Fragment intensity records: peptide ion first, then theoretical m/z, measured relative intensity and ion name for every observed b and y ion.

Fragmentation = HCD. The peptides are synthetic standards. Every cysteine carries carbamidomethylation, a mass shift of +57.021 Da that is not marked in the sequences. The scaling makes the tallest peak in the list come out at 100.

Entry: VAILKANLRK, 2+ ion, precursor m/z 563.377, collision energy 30
147.113 / 20 y1+
171.113 / 39 b2+
284.197 / 41 b3+
303.214 / 17 y2+
365.240 / 8 y6++
397.281 / 7 b4+
416.298 / 15 y3+
421.782 / 50 y7++
478.324 / 100 y8++
490.324 / 15 b9++
513.843 / 48 y9++
601.378 / 5 y5+
710.456 / 5 b7+
729.473 / 85 y6+
842.557 / 76 y7+
955.641 / 39 y8+
979.641 / 8 b9+
1026.678 / 13 y9+

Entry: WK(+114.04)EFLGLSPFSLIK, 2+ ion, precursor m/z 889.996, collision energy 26
147.113 / 7 y1+
260.197 / 8 y2+
373.281 / 3 y3+
429.224 / 47 b2+
460.313 / 6 y4+
558.267 / 34 b3+
660.343 / 6 b10++
704.434 / 28 y6+
705.336 / 15 b4+
791.466 / 47 y7+
796.956 / 18 y13++
818.420 / 47 b5+
875.441 / 11 b6+
904.550 / 17 y8+
961.572 / 100 y9+
988.525 / 30 b7+
1074.656 / 39 y10+
1075.557 / 17 b8+
1221.724 / 43 y11+
1319.678 / 4 b10+
1350.767 / 93 y12+
1519.794 / 6 b12+

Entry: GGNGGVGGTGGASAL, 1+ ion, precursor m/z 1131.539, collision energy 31
286.115 / 9 b4+
290.171 / 12 y3+
343.136 / 16 b5+
442.204 / 24 b6+
475.251 / 25 y6+
576.299 / 29 y7+
633.320 / 36 y8+
657.295 / 25 b9+
690.342 / 100 y9+
714.317 / 13 b10+
842.375 / 26 b12+
903.453 / 35 y12+
929.407 / 16 b13+
1000.444 / 15 b14+

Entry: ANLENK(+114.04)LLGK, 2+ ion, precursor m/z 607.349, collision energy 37
147.113 / 30 y1+
186.087 / 100 b2+
204.134 / 83 y2+
299.171 / 14 b3+
317.218 / 45 y3+
430.302 / 24 y4+
672.440 / 19 y5+
786.483 / 46 y6+
915.526 / 52 y7+
1028.610 / 20 y8+

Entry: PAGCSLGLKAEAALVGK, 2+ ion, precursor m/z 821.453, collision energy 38
147.113 / 36 y1+
169.097 / 48 b2+
204.134 / 100 y2+
226.119 / 43 b3+
303.203 / 47 y3+
386.149 / 24 b4+
416.287 / 12 y4+
473.181 / 8 b5+
478.255 / 7 b10++
487.324 / 8 y5+
542.776 / 6 b11++
558.361 / 5 y6+
578.295 / 6 b12++
586.265 / 10 b6+
613.814 / 6 b13++
643.287 / 10 b7+
756.371 / 26 b8+
758.441 / 6 y8+
884.466 / 13 b9+
886.536 / 9 y9+
955.503 / 12 b10+
1084.546 / 8 b11+
1155.583 / 9 b12+
1226.620 / 17 b13+
1339.704 / 9 b14+

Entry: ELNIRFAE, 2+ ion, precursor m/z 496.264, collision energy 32
148.060 / 30 y1+
219.098 / 8 y2+
243.134 / 10 b2+
357.177 / 3 b3+
366.166 / 3 y3+
522.267 / 54 y4+
626.362 / 6 b5+
635.351 / 30 y5+
749.394 / 100 y6+
773.430 / 2 b6+
844.468 / 4 b7+
862.478 / 5 y7+

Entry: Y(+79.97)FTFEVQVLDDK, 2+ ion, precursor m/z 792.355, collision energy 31
147.113 / 38 y1+
262.140 / 38 y2+
377.167 / 49 y3+
391.105 / 51 b2+
490.251 / 58 y4+
492.153 / 82 b3+
589.319 / 42 y5+
717.378 / 17 y6+
816.446 / 63 y7+
945.489 / 100 y8+
1092.557 / 98 y9+
1193.605 / 57 y10+